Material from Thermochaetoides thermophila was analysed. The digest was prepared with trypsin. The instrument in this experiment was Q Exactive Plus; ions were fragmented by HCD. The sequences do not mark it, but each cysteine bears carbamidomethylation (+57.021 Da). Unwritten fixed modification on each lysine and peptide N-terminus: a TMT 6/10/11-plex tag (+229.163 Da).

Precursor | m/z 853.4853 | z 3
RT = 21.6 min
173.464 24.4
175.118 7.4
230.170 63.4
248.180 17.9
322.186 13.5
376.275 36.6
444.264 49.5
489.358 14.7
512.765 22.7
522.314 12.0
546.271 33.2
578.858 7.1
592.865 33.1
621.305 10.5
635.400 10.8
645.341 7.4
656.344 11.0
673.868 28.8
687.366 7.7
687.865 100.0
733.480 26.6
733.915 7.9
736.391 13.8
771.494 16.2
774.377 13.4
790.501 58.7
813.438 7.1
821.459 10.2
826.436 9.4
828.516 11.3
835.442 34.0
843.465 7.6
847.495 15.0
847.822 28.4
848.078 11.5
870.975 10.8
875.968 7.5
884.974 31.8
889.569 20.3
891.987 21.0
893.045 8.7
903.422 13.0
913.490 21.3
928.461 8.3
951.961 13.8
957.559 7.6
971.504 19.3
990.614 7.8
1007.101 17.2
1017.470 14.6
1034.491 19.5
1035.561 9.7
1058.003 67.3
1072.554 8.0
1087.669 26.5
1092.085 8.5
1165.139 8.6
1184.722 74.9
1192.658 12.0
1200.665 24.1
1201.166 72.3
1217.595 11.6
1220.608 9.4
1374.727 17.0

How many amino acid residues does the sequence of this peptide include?
The peptide is 18 residues long.

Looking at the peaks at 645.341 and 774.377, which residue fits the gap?
The gap amounts to 129.036; the matching residue is glutamate (E) at residue mass 129.043.

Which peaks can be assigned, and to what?
y1 at 376.275; y2 at 489.358; y4 at 733.480; y5 at 790.501; y6 at 889.569; y7 at 990.614; y8 at 1087.669; y9 at 1184.722; y9++ at 592.865; y10++ at 771.494; y11++ at 828.516; y12++ at 893.045; y13++ at 957.559; y14++ at 1007.101; b4 at 546.271; b5 at 645.341; b6 at 774.377; b7 at 903.422; b8 at 1017.470; b9 at 1374.727; b9++ at 687.865; b10++ at 736.391; b12++ at 835.442; b13++ at 884.974; b14++ at 913.490; b16++ at 1035.561; b17++ at 1092.085; b12-H2O++ at 826.436; b13-H2O++ at 875.968; whole tag at 230.170

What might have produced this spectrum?
GSGDVEENKPPTVGPFIK, confident

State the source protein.
Dienelactone hydrolase domain-containing protein (CTHT_0051420, G0SDD7, Chaetomium thermophilum), residues 229 to 246.

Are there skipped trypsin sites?
None.